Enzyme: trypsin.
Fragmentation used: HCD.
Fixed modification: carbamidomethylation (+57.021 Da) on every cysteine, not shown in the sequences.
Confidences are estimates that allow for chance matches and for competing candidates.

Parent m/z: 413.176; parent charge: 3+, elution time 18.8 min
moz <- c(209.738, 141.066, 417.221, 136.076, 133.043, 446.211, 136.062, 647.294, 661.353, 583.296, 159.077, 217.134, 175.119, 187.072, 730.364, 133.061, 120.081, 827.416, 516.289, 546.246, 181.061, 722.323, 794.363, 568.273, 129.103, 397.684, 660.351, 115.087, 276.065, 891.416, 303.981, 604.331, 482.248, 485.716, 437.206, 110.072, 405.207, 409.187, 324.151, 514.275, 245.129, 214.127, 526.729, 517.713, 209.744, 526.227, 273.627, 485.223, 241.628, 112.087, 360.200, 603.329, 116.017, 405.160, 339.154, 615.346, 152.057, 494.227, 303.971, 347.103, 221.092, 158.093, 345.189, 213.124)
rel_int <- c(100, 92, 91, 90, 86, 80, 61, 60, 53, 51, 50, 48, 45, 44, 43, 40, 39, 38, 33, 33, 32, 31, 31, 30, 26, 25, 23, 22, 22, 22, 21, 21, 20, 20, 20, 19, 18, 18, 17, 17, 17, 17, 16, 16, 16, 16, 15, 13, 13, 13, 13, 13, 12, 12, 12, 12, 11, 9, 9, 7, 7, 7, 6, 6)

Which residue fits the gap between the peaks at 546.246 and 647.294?
A residue mass of 101.048, that of threonine (T), matches the observed gap of 101.048.

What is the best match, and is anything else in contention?
ADCPFTHM[Oxidation]SR - firm

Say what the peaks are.
133.043 [imm. C(cam)]; 446.211 [y7++]; 647.294 [y5+]; 583.296 [y5-CH4SO+]; 159.077 [a2+]; 175.119 [y1+]; 187.072 [b2+]; 730.364 [y6-CH4SO+]; 120.081 [imm. F]; 827.416 [y7-CH4SO+]; 546.246 [y4+]; 794.363 [y6+]; 397.684 [y6++]; 891.416 [y7+]; 482.248 [y4-CH4SO+]; 437.206 [y7-H2O++]; 110.072 [imm. H]; 409.187 [y3+]; 324.151 [y5++]; 526.729 [y8++ isotope]; 517.713 [y8-NH3++]; 526.227 [y8++]; 273.627 [y4++]; 241.628 [y4-CH4SO++]; 112.087 [imm. R-NH3]; 405.160 [internal-CPF]; 494.227 [y8-CH4SO++]; 347.103 [b3+]; 158.093 [y1-NH3+]; 345.189 [y3-CH4SO+]

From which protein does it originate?
Zinc finger CCCH domain-containing protein 14 (Zc3h14, Q8BJ05), residues 650 to 659.